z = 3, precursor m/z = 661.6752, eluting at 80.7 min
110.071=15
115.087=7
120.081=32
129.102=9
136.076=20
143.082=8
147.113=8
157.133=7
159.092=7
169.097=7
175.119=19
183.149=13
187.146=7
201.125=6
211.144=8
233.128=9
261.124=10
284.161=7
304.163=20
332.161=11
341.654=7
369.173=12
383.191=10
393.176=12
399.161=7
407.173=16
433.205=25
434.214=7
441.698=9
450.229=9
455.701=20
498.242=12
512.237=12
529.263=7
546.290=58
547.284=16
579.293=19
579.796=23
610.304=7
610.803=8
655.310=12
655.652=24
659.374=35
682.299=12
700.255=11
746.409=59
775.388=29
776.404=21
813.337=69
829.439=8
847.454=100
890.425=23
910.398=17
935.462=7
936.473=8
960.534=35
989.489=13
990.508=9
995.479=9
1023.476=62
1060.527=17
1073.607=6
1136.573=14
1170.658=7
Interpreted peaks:
ion	m/z
y(1) +R	175.119
y(2) +E	304.163
y(3) +E	433.205
y(4) +L	546.290
y(5) +L	659.374
y(6) +S	746.409
y(7) +T	847.454
y(8) +L	960.534
y(9) +L	1073.607
y(10) +P	1170.658
y(16)++	935.462
b(6)	682.299
b(6)++	341.654
b(7) +M	813.337
b(7)++	407.173
b(8) +P	910.398
b(8)++	455.701
b(9) +L	1023.476
b(9)++	512.237
b(10) +L	1136.573
y(4)-NH3	529.263
y(7)-H2O	829.439
b(11)-H2O++	610.304
a(2)	157.133
a(9)	995.479
int(AA-CO)	115.087
int(AA)	143.082
int(PL-CO)	183.149
int(SL)	201.125
int(PL)	211.144
imm H	110.071
b(11)-H2O++ isotope	610.803
Best hit: IAAEHC(cam)MPLLTSLLEER - 99%
Formula: C85H143N23O27S2 | Mass error: +3.7 ppm | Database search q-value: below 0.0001 | Protein: Exportin-4 (Xpo4, Q9ESJ0) | Precursor neutral mass: 1982.004 Da | Order not shown by the fragments: A2-C6

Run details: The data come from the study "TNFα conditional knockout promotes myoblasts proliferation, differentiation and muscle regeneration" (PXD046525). This sample is of Mus musculus origin. Conditions of this sample: material: primary myoblasts; genotype: floxed control (Tnf flox); time: 2 days differentiation; extract: cytoplasmic protein fraction. The proteins underwent trypsin digestion. The fragmentation method was HCD, and the measurements were made on Orbitrap Exploris 480.